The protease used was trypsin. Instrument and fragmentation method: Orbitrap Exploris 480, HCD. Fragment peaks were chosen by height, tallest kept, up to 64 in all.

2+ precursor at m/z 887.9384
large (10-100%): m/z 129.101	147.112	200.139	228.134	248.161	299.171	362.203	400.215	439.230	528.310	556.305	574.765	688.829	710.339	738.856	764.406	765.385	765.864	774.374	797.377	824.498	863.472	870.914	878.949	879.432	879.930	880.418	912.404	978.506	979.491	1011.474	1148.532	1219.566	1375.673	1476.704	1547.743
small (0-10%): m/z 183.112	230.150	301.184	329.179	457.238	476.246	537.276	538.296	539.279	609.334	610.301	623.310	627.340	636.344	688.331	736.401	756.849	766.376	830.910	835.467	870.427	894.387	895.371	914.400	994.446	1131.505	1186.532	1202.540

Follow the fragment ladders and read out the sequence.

The neutral mass of the precursor (m/z 887.9384, 2+) is 1773.862 Da.

From a start of water plus a proton (19.018), the y ions read from the C-terminal end:
y1 147.112: +128.094 = K
y2 248.161: +101.049 = T
y3 362.203: +114.042 = N
y4 476.246: +114.043 = N
y5 623.310: +147.064 = F
y6 710.339: +87.029 = S
y7 797.377: +87.038 = S
y8 912.404: +115.027 = maybe D
y9 1011.474: +99.070 = V
y10 1148.532: +137.058 = H
y11 1219.566: +71.034 = A
y? 1375.673: +156.107 = a gap, perhaps R, or G + V
y? 1476.704: +101.031 = T
y? 1547.743: +71.039 = A
MH+ - last y ion: 227.13 = a gap, perhaps A + R, or L/I + N, or Q + V

Reading the b ions from the N-terminus, with a proton (1.007) as the start:
b2 228.134: +227.127 = a gap, perhaps A + R, or L/I + N, or Q + V
b3 299.171: +71.037 = A
b4 400.215: +101.044 = T
b5 457.238: +57.023 = G
b6 556.305: +99.067 = V
b7 627.340: +71.035 = A
b8 764.406: +137.066 = H
b9 863.472: +99.066 = V
b10 978.506: +115.034 = maybe D

The steps fix (227.127 Da)ATGVAHV(115.034 Da)SSFNNTK, where a mass stands for residues that they leave open.

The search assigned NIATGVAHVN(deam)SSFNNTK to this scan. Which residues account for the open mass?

Gap 227.127 -> NI (227.127)
Gap 115.034 -> N(deam) (115.027)
Calculated mass 1773.865 Da; observed 1773.862 Da.

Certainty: 99%
Peak annotations: 147.11: y1, 248.16: y2, 362.20: y3, 476.25: y4, 623.31: y5, 710.34: y6, 797.38: y7, 912.40: y8, 1011.47: y9, 1148.53: y10, 574.77: y10(2+), 1219.57: y11, 1375.67: y13, 688.33: y13(2+), 1476.70: y14, 738.86: y14(2+), 1547.74: y15, 774.37: y15(2+), 830.91: y16(2+), 228.13: b2, 299.17: b3, 400.22: b4, 457.24: b5, 556.31: b6, 627.34: b7, 764.41: b8, 863.47: b9, 978.51: b10, 129.10: y1-H2O, 230.15: y2-H2O, 894.39: y8-H2O, 895.37: y8-NH3, 994.45: y9-NH3, 1131.51: y10-NH3, 1202.54: y11-NH3, 765.86: y15-NH3(2+), 439.23: b5-H2O, 538.30: b6-H2O, 539.28: b6-NH3, 609.33: b7-H2O, 200.14: a2, 528.31: a6, 879.43: parent-NH3(2+), 329.18: internal ATGV, 688.83: y13(2+)+i, 879.93: parent-NH3(2+)+i